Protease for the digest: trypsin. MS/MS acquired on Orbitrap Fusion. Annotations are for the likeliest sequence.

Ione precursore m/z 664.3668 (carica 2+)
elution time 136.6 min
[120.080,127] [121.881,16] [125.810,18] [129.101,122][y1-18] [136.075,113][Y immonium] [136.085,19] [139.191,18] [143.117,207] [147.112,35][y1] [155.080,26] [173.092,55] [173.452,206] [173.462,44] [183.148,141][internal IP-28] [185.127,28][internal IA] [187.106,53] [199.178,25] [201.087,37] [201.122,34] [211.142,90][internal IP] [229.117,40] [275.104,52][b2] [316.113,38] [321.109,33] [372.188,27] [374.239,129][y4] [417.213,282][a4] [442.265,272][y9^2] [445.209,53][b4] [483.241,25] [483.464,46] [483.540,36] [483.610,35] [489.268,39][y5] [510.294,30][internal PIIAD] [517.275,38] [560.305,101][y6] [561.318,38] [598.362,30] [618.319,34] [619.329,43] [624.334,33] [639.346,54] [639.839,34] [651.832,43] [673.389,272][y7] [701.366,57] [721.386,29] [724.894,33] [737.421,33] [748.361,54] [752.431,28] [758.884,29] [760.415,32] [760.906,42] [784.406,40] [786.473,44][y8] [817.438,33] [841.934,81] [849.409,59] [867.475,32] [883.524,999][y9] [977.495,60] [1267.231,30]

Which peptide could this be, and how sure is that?
[Gln->pyro-Glu]-QYGIPIIADGGIK, 99%

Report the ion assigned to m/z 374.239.
The peak at m/z 374.239 is y4: the last 4 residues (GGIK), charge 1+.

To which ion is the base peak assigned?
The peak at m/z 883.524 comes from y9, that is, the last 9 residues (PIIADGGIK), charge 1+.

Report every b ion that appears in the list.
b2 and b4.

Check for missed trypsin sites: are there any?
None.